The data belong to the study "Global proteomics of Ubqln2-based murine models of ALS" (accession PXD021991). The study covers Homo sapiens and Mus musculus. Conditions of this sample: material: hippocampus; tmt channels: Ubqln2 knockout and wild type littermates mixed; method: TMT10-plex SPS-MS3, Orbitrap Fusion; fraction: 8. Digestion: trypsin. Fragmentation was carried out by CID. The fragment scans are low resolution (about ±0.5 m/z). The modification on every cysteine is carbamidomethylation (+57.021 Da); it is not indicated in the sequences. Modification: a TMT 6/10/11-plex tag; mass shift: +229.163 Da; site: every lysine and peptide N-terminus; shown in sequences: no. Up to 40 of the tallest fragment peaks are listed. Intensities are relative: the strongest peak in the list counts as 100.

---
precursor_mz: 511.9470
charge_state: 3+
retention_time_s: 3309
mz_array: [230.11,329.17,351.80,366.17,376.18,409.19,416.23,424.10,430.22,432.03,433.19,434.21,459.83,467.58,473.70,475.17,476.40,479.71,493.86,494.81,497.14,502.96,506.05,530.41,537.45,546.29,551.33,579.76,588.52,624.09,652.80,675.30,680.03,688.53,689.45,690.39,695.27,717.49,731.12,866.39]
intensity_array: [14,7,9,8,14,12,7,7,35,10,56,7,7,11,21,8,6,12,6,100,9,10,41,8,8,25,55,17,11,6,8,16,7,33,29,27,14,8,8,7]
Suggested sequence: GHCFQELGK
P(correct): 0.99
Other possibilities: n/a
Modified residues: only the fixed ones; Elemental formula: C62[13C]8H110N16[15N]2O18S; Intensity explained: 58%; From protein: Cytochrome P450 4X1 (Cyp4x1, Q6A152)
Annotation: 494.81 (b6 2+); 433.19 (y2); 551.33 (b7 2+); 506.05 (parent-H2O 3+); 430.22 (b5 2+); 546.29 (y3); 579.76 (b8 2+); 675.30 (y4); 376.18 (y1); 731.12 (b4); 366.17 (b4 2+); 329.17 (y4-H2O 2+); 416.23 (y2-NH3); 424.10 (b2); 434.21 (y2 M+1); 624.09 (y8 2+)